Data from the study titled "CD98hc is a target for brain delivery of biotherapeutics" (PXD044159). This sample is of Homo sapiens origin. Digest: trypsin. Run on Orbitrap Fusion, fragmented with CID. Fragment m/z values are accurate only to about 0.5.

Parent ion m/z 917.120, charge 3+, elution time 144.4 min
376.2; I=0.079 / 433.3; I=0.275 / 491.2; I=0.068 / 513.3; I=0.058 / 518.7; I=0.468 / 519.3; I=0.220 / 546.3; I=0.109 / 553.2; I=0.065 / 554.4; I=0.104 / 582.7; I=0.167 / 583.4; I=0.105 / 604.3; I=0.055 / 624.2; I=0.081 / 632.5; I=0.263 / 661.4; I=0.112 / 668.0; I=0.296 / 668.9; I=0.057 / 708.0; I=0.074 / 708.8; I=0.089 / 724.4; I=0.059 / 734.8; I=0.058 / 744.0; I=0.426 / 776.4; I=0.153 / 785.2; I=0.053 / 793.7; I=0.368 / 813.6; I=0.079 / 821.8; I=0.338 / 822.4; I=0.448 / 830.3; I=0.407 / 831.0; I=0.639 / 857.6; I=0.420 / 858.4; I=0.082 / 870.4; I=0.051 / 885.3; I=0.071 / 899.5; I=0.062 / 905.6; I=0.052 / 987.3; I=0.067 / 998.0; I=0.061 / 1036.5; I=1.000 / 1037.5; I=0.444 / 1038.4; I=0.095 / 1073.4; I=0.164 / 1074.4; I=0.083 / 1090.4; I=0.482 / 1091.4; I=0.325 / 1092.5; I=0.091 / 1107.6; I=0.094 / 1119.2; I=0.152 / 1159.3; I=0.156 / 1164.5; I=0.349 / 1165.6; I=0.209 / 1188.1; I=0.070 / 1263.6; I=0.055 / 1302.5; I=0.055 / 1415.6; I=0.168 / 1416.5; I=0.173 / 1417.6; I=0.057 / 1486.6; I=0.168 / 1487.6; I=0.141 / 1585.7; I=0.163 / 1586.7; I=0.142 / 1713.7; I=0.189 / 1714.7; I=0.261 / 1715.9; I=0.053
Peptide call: NIGDINQDGYPDIAVGAPYDDLGK[TMT6plex]
Probability correct: 0.99
Competing matches: none found
Modifications: a TMT 6/10/11-plex tag on K24
Chemical formula: C118[13C]4H186N29[15N]O42
Theoretical neutral mass: 2748.3445 Da
Bonds covered: 15 of 23
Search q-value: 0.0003
Protein: Integrin alpha-6 (ITGA6, P23229)
Taxon: Homo sapiens
Residues whose order the peaks leave open: N1-I5, N6-Q7, G9-Y10, P11-D12, P18-Y19
Fragment ions: 1036.5 -> y7, 1090.4 -> b10, 518.7 -> y7^2+, 1037.5 -> y7 isotope, 744.0 -> b14^2+, 857.6 -> b17^2+, 830.3 -> y14^2+, 793.7 -> b15^2+, 1164.5 -> y9, 821.8 -> b16^2+, 1091.4 -> b10 isotope, 668.0 -> y11^2+, 433.3 -> y2, 632.5 -> y10^2+, 1165.6 -> y9 isotope, 1713.7 -> b17, 1416.5 -> b13 isotope, 1486.6 -> b14, 1415.6 -> b13, 582.7 -> y9^2+, 1073.4 -> b10-NH3, 1585.7 -> b15, 1159.3 -> b22^2+, 776.4 -> y5, 1119.2 -> y19^2+, 1586.7 -> b15 isotope, 1487.6 -> b14 isotope, 661.4 -> y4, 546.3 -> y3, 554.4 -> y8^2+, 1107.6 -> y8, 708.8 -> b13^2+, 1074.4 -> b10-NH3 isotope, 376.2 -> y1, 987.3 -> b19^2+, 998.0 -> y17^2+, 724.4 -> y12^2+, 734.8 -> b14-H2O^2+, 513.3 -> b5, 1263.6 -> y10, 1302.5 -> b12, 870.4 -> b8